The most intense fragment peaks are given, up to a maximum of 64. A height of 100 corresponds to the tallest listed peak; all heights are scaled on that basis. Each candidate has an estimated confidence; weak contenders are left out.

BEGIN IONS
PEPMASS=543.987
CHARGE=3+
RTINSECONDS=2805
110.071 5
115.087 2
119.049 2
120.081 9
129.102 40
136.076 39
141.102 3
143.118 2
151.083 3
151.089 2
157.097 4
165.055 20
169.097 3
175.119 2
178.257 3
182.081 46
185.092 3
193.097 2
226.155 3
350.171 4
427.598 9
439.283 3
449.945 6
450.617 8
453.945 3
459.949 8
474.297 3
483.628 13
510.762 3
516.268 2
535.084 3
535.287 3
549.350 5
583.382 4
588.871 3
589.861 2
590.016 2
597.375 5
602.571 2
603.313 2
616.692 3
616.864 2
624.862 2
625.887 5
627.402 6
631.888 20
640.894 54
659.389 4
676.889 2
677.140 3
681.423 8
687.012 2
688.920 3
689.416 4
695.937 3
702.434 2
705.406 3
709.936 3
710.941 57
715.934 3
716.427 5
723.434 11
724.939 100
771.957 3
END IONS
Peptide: SPKLRTLARGLSPAY
Match confidence: 0.99
PTMs: none; Calculated mass: 1628.9362 Da; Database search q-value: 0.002; Neutral mass: 1628.939 Da; Order taken from the database: L4-L11
Fragment assignments: 182.081: y1 | 350.171: y3 | 659.389: y12++ | 723.434: y13++ | 771.957: y14++ | 185.092: b2 | 157.097: b3++ | 597.375: b11++ | 640.894: b12++ | 689.416: b13++ | 724.939: b14++ | 631.888: b12-H2O++ | 715.934: b14-H2O++ | 716.427: b14-NH3++ | 141.102: internal PA-CO | 169.097: internal PA | 226.155: internal PK | 136.076: Y immonium

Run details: The analysed material came from Homo sapiens. The sample: material: brain tumor tissue; clinical group: medulloblastoma; extract: HLA class II immunoprecipitation (Tü39 and L243). No digest: the peptides were measured without adding a protease. Fragmentation: HCD; instrument: Orbitrap Fusion Lumos.